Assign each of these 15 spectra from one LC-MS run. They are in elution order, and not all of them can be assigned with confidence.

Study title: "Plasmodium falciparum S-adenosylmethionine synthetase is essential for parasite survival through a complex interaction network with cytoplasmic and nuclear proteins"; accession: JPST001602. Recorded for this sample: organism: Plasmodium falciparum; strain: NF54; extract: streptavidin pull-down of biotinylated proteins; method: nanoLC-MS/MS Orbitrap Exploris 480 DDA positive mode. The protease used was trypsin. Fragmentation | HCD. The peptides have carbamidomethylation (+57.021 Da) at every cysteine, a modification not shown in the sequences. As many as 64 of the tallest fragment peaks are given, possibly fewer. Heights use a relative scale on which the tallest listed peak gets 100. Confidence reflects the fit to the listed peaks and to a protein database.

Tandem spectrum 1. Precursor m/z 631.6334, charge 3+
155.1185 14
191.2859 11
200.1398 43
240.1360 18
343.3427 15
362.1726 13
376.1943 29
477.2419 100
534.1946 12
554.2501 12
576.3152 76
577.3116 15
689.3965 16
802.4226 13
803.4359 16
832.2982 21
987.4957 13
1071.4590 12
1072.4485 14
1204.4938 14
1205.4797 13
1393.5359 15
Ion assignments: 376.1943 [y4]; 477.2419 [y5 +T]; 576.3152 [y6 +V]; 689.3965 [y7 +I]; 803.4359 [y8 +N]; 1204.4938 [b10]; 240.1360 [b2-H2O]; 1072.4485 [b9-H2O]
Best candidate: EKETENEETNIVTGSGR, highly likely, 90%
Molecular formula: C75H125N23O34
Precursor neutral mass: 1891.878 Da
Order taken from the database: E1-T9, G14-R17

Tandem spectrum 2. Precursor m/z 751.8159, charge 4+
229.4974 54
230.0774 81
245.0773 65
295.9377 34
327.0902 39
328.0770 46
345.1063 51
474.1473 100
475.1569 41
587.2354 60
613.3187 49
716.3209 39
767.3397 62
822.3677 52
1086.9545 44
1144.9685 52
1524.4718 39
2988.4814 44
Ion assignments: 716.3209 [y12++]; 230.0774 [b2 +ND]; 345.1063 [b3 +D]; 474.1473 [b4 +E]; 587.2354 [b5 +I]; 822.3677 [y14-NH3++]; 1086.9545 [y19-NH3++]; 328.0770 [b3-NH3]; 245.0773 [internal DE]
Best candidate: NDDEIIDGEDNNQTYSQHSTDNHTNK, about even, 60%
Precursor neutral mass: 3003.234 Da

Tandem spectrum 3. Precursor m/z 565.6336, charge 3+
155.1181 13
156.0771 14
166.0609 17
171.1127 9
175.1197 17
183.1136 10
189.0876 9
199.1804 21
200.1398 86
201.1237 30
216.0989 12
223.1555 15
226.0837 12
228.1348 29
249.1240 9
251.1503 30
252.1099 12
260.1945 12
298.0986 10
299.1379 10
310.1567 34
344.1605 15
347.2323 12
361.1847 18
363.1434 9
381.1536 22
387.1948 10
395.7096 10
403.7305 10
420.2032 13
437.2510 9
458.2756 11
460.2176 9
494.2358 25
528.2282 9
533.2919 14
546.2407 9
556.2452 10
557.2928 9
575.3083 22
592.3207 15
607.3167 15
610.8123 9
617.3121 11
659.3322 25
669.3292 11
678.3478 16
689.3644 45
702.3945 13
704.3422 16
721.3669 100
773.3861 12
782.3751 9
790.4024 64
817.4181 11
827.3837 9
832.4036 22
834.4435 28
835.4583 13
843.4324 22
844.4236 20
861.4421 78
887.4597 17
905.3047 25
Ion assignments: 347.2323 [y3 +TVK]; 575.3083 [y5 +NN]; 689.3644 [y6 +N]; 790.4024 [y7 +T]; 395.7096 [y7++]; 861.4421 [y8 +A]; 228.1348 [b2 +NL]; 592.3207 [b5 +IHN]; 721.3669 [b6 +E]; 361.1847 [b6++]; 834.4435 [b7 +I]; 773.3861 [y7-NH3]; 387.1948 [y7-NH3++]; 843.4324 [y8-H2O]; 844.4236 [y8-NH3]; 669.3292 [y12-NH3++]; 704.3422 [b6-NH3]; 817.4181 [b7-NH3]; 887.4597 [b8-H2O]; 200.1398 [a2]; 183.1136 [internal TV-H2O]; 201.1237 [internal TV]; 216.0989 [internal TN]; 223.1555 [internal IH-CO]; 251.1503 [internal IH]; 252.1099 [internal HN]; 363.1434 [internal HNE-H2O]; 381.1536 [internal HNE]; 494.2358 [internal IHNE]
Best candidate: NLIHNEIATNNNTVK, almost certain, 99%
Molecular formula: C71H119N23O25
Precursor neutral mass: 1693.879 Da
Order taken from the database: N1-L2, I3-N5, T13-K15

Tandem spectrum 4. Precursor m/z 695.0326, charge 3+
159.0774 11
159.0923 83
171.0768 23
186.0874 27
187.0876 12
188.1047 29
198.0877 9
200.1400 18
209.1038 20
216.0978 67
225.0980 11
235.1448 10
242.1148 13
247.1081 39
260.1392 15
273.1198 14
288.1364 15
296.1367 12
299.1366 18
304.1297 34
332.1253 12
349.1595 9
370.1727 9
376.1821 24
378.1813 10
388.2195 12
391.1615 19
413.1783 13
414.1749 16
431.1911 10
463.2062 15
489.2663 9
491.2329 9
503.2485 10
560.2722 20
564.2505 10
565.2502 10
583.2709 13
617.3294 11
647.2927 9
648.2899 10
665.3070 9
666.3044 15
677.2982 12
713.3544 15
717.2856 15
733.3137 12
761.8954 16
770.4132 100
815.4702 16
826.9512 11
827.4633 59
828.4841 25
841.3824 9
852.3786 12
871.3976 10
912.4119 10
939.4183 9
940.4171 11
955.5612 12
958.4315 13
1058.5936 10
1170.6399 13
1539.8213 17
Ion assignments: 376.1821 [y3 +NDK]; 489.2663 [y4 +I]; 617.3294 [y5 +Q]; 827.4633 [y7 +PI]; 955.5612 [y8 +K]; 1170.6399 [y10 +SQ]; 1539.8213 [y14]; 770.4132 [y14++]; 826.9512 [y15++ +L]; 216.0978 [b2 +NT]; 431.1911 [b4 +NT]; 761.8954 [y14-NH3++]; 198.0877 [b2-H2O]; 413.1783 [b4-H2O]; 188.1047 [a2]; 273.1198 [internal SNA]; 299.1366 [internal PSN]; 370.1727 [internal PSNA]
Best candidate: NTNTLPSNASQKPIQINDK, almost certain, 99%
Molecular formula: C87H147N27O32
Precursor neutral mass: 2082.076 Da
Order taken from the database: N1-T2, N3-T4, P6-A9, S10-Q11, P13-I14, N17-K19

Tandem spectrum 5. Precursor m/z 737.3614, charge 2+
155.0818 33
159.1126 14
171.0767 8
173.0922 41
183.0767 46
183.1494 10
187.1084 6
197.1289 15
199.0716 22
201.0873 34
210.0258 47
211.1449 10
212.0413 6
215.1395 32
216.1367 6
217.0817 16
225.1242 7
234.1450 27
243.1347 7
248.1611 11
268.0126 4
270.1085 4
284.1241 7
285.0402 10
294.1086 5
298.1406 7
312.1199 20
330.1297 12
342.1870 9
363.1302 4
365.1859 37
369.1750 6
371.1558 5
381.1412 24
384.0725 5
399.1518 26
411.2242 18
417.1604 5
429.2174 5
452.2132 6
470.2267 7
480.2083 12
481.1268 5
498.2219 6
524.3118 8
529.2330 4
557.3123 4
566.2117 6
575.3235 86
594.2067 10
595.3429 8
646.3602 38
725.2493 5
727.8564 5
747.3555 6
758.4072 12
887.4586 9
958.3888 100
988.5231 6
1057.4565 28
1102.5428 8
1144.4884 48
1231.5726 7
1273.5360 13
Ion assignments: 248.1611 [y2 +TK]; 411.2242 [y3 +Y]; 524.3118 [y4 +I]; 595.3429 [y5 +A]; 758.4072 [y6 +Y]; 887.4586 [y7 +E]; 1102.5428 [y9 +NT]; 1231.5726 [y10 +E]; 243.1347 [b2 +EL]; 225.1242 [b2-H2O]; 215.1395 [a2]
Best candidate: ELENTEYAIYTK, highly likely, 90%
Molecular formula: C66H100N14O24
Precursor neutral mass: 1472.708 Da
Order taken from the database: E1-L2, N4-T5, T11-K12

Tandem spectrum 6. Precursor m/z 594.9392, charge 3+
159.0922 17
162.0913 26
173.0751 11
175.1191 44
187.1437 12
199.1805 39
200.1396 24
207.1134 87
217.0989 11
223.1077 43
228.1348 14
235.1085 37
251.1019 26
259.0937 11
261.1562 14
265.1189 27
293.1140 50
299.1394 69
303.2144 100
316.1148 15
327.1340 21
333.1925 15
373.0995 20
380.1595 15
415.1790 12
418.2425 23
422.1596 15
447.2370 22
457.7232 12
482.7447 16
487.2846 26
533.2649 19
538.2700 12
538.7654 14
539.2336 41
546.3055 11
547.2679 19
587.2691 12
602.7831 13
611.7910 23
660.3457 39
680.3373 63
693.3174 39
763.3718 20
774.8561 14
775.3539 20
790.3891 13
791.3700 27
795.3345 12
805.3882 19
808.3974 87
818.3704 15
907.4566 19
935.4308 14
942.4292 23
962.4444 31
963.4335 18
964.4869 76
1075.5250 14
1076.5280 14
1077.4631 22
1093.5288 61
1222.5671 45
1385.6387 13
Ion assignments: 175.1191 [y1 +R]; 303.2144 [y2 +K]; 418.2425 [y3 +D]; 533.2649 [y4 +D]; 680.3373 [y5 +F]; 808.3974 [y6 +Q]; 907.4566 [y7 +V]; 964.4869 [y8 +G]; 482.7447 [y8++]; 1093.5288 [y9 +E]; 547.2679 [y9++]; 1222.5671 [y10 +E]; 611.7910 [y10++]; 1385.6387 [y11 +Y]; 693.3174 [y11++]; 774.8561 [y12++ +Y]; 818.3704 [y13++ +S]; 235.1085 [b2 +FS]; 790.3891 [y6-H2O]; 791.3700 [y6-NH3]; 1075.5250 [y9-H2O]; 538.2700 [y9-H2O++]; 602.7831 [y10-H2O++]; 217.0989 [b2-H2O]; 380.1595 [b3-H2O]; 207.1134 [a2]; 200.1396 [internal VQ-CO]; 223.1077 [internal SY-CO]; 228.1348 [internal VQ]; 251.1019 [internal SY]; 259.0937 [internal EE]; 265.1189 [internal YE-CO]; 293.1140 [internal YE]; 299.1394 [internal YY-CO]; 316.1148 [internal EEG]; 327.1340 [internal YY]; 422.1596 [internal YEE]; 775.3539 [y12++ isotope]; 1076.5280 [y9-H2O isotope]
Best candidate: FSYYEEGVQFDDKR, almost certain, 99%
Molecular formula: C81H111N19O27
Precursor neutral mass: 1781.796 Da
Order taken from the database: none

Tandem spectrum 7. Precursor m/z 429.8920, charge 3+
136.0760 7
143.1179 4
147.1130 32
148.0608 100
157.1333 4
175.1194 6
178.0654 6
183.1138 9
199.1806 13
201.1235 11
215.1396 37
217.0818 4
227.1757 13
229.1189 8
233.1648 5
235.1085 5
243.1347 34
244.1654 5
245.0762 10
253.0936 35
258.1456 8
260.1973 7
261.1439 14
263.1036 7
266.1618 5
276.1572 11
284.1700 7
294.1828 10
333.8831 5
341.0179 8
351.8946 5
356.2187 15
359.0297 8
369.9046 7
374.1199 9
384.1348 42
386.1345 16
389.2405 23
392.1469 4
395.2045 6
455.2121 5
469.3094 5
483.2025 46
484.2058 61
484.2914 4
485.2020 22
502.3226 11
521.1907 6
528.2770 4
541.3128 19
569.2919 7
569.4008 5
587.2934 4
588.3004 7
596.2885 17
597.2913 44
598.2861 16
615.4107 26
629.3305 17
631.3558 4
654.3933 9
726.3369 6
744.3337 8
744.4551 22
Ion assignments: 147.1130 [y1 +K]; 284.1700 [y2 +H]; 484.2914 [y4 +SL]; 541.3128 [y5 +G]; 654.3933 [y6 +L]; 263.1036 [b2 +FD]; 392.1469 [b3 +E]; 521.1907 [b4 +E]; 266.1618 [y2-H2O]; 235.1085 [a2]
Best candidate: FDEELLGSLHK, highly likely, 90%
Molecular formula: C58H90N14O19
Precursor neutral mass: 1286.654 Da
Order taken from the database: F1-D2, S8-L9
Probable co-eluting peptide: ELLILEK (2+, m/z 429.27): 243.1347 [b2]; 276.1572 [y2]; 356.2187 [b3]; 389.2405 [y3]; 502.3226 [y4]; 615.4107 [y5]

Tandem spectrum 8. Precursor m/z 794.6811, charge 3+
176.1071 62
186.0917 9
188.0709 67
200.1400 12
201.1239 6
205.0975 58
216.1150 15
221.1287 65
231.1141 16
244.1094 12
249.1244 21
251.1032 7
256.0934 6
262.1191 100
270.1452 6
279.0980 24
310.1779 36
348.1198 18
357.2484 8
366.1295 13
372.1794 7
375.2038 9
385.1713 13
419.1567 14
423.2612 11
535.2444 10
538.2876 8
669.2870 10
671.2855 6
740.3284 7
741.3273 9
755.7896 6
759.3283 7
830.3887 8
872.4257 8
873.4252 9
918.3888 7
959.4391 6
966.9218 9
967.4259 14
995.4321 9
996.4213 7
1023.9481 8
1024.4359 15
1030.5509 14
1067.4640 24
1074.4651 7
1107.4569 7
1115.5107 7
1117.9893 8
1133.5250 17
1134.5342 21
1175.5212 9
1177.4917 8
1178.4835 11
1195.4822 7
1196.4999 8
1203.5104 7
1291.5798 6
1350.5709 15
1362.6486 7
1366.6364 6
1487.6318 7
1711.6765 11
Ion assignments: 310.1779 [y2 +YK]; 423.2612 [y3 +I]; 538.2876 [y4 +D]; 830.3887 [y6 +YE]; 959.4391 [y7 +E]; 1074.4651 [y8 +D]; 1203.5104 [y9 +E]; 1350.5709 [y10 +F]; 1487.6318 [y11 +H]; 918.3888 [y14++ +SFN]; 966.9218 [y15++ +P]; 995.4321 [y16++ +G]; 1023.9481 [y17++ +G]; 1067.4640 [y18++ +S]; 1117.9893 [y19++ +T]; 249.1244 [b2 +FT]; 231.1141 [b2-H2O]; 221.1287 [a2]; 967.4259 [y15++ isotope]
Best candidate: FTSGGPSFNHFEDEYEDIYK, almost certain, 99%
Molecular formula: C109H144N24O37
Precursor neutral mass: 2381.021 Da
Order taken from the database: S7-N9, Y15-E16, Y19-K20

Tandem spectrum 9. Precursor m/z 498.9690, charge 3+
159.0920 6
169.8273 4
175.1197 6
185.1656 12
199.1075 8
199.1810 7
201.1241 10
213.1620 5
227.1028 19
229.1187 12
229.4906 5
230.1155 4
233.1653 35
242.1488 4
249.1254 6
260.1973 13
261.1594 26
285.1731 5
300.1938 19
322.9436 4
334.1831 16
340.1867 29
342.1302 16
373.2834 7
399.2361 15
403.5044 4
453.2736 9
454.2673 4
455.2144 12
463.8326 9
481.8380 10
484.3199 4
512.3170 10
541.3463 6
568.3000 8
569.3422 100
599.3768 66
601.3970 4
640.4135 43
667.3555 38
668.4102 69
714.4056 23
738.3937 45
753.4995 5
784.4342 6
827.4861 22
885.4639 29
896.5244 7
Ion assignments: 260.1973 [y2 +IK]; 373.2834 [y3 +I]; 599.3768 [y5 +PE]; 300.1938 [y5++]; 714.4056 [y6 +D]; 827.4861 [y7 +L]; 399.2361 [b3 +RLE]; 512.3170 [b4 +L]; 569.3422 [b5 +G]; 285.1731 [b5++]; 668.4102 [b6 +V]; 896.5244 [b8 +LD]; 484.3199 [y4-H2O]; 541.3463 [a5]; 640.4135 [a6]; 185.1656 [internal VL-CO]; 199.1075 [internal PE-CO]; 201.1241 [internal LD-CO]; 213.1620 [internal VL]; 227.1028 [internal PE]; 229.1187 [internal LD]; 340.1867 [internal PEI]; 342.1302 [internal DPE]; 453.2736 [internal PEII]; 455.2144 [internal LDPE]
Best candidate: RLELGVLDPEIIK, almost certain, 99%
Molecular formula: C68H119N17O20
Precursor neutral mass: 1493.885 Da
Order taken from the database: R1-E3, P9-E10, I12-K13

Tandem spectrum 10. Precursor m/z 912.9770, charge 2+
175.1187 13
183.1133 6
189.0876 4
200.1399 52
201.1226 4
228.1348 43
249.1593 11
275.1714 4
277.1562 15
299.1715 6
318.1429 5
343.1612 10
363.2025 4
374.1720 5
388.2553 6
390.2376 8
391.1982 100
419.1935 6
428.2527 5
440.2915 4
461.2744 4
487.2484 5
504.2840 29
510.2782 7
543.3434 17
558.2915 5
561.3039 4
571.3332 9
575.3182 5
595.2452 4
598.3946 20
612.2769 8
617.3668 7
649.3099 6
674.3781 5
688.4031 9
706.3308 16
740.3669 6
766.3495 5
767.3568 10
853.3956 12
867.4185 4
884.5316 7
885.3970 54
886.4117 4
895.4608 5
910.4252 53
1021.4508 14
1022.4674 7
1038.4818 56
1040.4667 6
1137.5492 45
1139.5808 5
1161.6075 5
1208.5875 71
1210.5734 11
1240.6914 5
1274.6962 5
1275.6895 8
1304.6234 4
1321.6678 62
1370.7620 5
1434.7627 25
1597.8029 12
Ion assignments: 175.1187 [y1 +R]; 649.3099 [y5]; 706.3308 [y6 +G]; 853.3956 [y7 +F]; 910.4252 [y8 +G]; 1038.4818 [y9 +Q]; 1137.5492 [y10 +V]; 1208.5875 [y11 +A]; 1321.6678 [y12 +I]; 1434.7627 [y13 +I]; 228.1348 [b2 +NL]; 391.1982 [b3 +Y]; 504.2840 [b4 +I]; 617.3668 [b5 +I]; 688.4031 [b6 +A]; 1021.4508 [y9-NH3]; 374.1720 [b3-NH3]; 200.1399 [a2]; 363.2025 [a3]; 249.1593 [internal LY-CO]; 277.1562 [internal LY]; 299.1715 [internal AVQ]; 390.2376 [internal LYI]; 461.2744 [internal YIIA]
Best candidate: NLYIIAVQGFGSCLNR, almost certain, 99%
Molecular formula: C81H129N23O23S
Precursor neutral mass: 1823.939 Da
Order taken from the database: N1-L2, S12-N15

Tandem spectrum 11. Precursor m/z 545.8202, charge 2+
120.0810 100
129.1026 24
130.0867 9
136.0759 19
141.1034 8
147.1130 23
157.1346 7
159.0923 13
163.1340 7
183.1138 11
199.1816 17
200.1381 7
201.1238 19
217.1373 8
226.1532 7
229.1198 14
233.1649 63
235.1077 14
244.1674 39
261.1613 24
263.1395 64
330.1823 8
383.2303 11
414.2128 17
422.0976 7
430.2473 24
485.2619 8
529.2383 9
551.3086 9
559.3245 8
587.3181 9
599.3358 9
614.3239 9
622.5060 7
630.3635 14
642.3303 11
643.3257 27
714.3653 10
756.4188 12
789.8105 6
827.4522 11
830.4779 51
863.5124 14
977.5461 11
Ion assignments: 147.1130 [y1 +K]; 244.1674 [y2 +P]; 430.2473 [y3 +W]; 630.3635 [y5 +SI]; 830.4779 [y7 +SL]; 977.5461 [y8 +F]; 261.1613 [b2 +IF]; 129.1026 [y1-H2O]; 130.0867 [y1-NH3]; 330.1823 [b3-H2O]; 233.1649 [a2]; 183.1138 [internal SL-H2O]; 201.1238 [internal SL]; 235.1077 [internal FS]; 120.0810 [immonium F]; 159.0923 [immonium W]
Best candidate: IFSLSIWPK, almost certain, 99%
Molecular formula: C55H83N11O12
Precursor neutral mass: 1089.626 Da
Order taken from the database: S3-L4, S5-I6

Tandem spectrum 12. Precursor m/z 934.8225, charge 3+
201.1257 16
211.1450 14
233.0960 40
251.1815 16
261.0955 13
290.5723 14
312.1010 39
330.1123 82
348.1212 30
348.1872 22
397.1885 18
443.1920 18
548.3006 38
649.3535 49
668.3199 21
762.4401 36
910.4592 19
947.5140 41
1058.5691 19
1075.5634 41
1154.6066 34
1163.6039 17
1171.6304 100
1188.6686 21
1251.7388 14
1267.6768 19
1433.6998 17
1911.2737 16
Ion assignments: 348.1872 [y3 +NSK]; 548.3006 [y5 +SL]; 649.3535 [y6 +T]; 762.4401 [y7 +I]; 947.5140 [y9 +NA]; 1075.5634 [y10 +Q]; 1188.6686 [y11 +I]; 1171.6304 [y21++]; 261.0955 [b2 +EM]; 348.1212 [b3 +S]; 330.1123 [b3-H2O]; 443.1920 [b4-H2O]; 233.0960 [a2]; 211.1450 [internal IP]
Best candidate: EMSIPIDLNDKNMLIQNAITSLNSK, highly likely, 90%
Molecular formula: C119H204N32O41S2
Precursor neutral mass: 2801.446 Da
Order taken from the database: E1-M2, P5-L14, N17-A18, S21-L22, N23-K25

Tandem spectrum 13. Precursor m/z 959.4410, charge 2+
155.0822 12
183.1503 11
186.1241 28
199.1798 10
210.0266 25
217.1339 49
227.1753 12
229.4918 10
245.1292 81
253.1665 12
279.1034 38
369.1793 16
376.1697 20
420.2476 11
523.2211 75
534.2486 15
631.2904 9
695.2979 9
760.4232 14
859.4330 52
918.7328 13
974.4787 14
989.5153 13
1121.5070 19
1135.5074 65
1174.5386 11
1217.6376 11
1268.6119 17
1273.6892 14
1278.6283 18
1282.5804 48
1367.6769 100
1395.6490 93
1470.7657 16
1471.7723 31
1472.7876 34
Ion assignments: 279.1034 [y2 +ME]; 523.2211 [y4 +PF]; 1135.5074 [b9]; 1282.5804 [b10 +F]; 1395.6490 [b11 +I]; 253.1665 [b2-NH3]; 376.1697 [internal PFM]
Best candidate: LRPYMNNMDFIPFME, highly likely, 90%
Molecular formula: C87H128N20O23S3
Precursor neutral mass: 1916.867 Da
Order taken from the database: L1-D9, P12-F13, M14-E15

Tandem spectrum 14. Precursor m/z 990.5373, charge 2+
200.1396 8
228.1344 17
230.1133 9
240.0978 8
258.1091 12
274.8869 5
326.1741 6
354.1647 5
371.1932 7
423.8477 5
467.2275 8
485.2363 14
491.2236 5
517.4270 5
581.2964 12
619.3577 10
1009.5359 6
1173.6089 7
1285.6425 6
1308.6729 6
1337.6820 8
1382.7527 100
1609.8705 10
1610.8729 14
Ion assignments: 619.3577 [y5]; 1382.7527 [y11]; 1609.8705 [y13 +NI]; 258.1091 [b2 +QE]; 371.1932 [b3 +I]; 485.2363 [b4 +N]; 240.0978 [b2-H2O]; 354.1647 [b3-NH3]; 467.2275 [b4-H2O]; 581.2964 [b5-NH3]; 230.1133 [a2]; 200.1396 [internal IN-CO]; 228.1344 [internal IN]; 1610.8729 [y13 isotope]
Best candidate: QEINIPLYYNLPSLFR, highly likely, 90%
Molecular formula: C94H142N22O25
Precursor neutral mass: 1979.060 Da
Order taken from the database: Q1-E2, P6-L11, P12-R16

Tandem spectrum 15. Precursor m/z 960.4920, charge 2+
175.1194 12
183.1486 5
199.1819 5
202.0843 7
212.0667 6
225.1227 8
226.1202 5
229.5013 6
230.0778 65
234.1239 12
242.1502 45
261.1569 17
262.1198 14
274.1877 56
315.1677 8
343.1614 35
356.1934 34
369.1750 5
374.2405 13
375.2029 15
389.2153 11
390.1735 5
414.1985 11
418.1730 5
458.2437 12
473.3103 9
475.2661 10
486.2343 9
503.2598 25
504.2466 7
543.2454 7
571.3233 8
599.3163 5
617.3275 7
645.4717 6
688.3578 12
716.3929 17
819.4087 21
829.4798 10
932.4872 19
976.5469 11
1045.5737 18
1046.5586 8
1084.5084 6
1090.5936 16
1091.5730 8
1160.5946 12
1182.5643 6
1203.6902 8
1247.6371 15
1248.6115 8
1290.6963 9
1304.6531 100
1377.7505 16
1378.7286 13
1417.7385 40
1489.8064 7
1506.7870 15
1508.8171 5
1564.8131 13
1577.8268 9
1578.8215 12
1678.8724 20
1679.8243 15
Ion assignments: 261.1569 [y2 +NK]; 374.2405 [y3 +L]; 473.3103 [y4 +V]; 716.3929 [y6 +NE]; 829.4798 [y7 +I]; 976.5469 [y8 +F]; 1090.5936 [y9 +N]; 1203.6902 [y10 +L]; 1290.6963 [y11 +S]; 1377.7505 [y12 +S]; 1506.7870 [y13 +E]; 1577.8268 [y14 +A]; 230.0778 [b2 +DN]; 343.1614 [b3 +I]; 414.1985 [b4 +A]; 543.2454 [b5 +E]; 212.0667 [b2-H2O]; 202.0843 [a2]; 315.1677 [a3]; 375.2029 [internal LNF]; 1578.8215 [y14 isotope]
Best candidate: DNIAESSLNFINEVLNK, almost certain, 99%
Molecular formula: C83H134N22O30
Precursor neutral mass: 1918.969 Da
Order taken from the database: D1-N2, N12-E13, N16-K17
Probable co-eluting peptide: LQNFIGSDIIMALDDVR (2+, m/z 960.50): 175.1194 [y1]; 242.1502 [b2]; 274.1877 [y2]; 356.1934 [b3]; 389.2153 [y3]; 503.2598 [b4]; 504.2466 [y4]; 617.3275 [y5]; 819.4087 [y7]; 932.4872 [y8]; 1045.5737 [y9]; 1160.5946 [y10]; 1247.6371 [y11]; 1304.6531 [y12]; 1417.7385 [y13]; 1564.8131 [y14]